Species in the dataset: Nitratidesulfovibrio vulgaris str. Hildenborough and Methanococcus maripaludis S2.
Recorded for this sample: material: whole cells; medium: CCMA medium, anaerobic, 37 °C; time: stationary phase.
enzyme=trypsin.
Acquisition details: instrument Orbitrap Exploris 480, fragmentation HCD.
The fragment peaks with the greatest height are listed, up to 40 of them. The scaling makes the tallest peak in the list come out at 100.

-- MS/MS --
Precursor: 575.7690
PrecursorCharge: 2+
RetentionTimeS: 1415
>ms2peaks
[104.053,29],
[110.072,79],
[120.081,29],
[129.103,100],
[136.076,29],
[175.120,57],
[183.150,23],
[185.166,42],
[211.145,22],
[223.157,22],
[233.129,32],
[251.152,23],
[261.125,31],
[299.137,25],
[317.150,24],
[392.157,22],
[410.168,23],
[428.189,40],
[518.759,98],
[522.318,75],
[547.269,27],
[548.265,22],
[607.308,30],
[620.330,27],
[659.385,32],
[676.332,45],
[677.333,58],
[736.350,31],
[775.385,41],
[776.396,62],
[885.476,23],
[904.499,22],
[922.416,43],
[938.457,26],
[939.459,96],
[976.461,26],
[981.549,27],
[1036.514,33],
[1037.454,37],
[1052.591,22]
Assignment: LDDAEMAVMR
Assignment confidence: 90%
Next best: -
Matched intensity: 12%; Cleavages seen: 4 of 9; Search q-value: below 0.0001; Species: Nitratidesulfovibrio vulgaris; Neutral mass: 1149.523 Da
What each peak is:
104.053	immonium M
175.120	y1
607.308	y5
736.350	y6
922.416	y8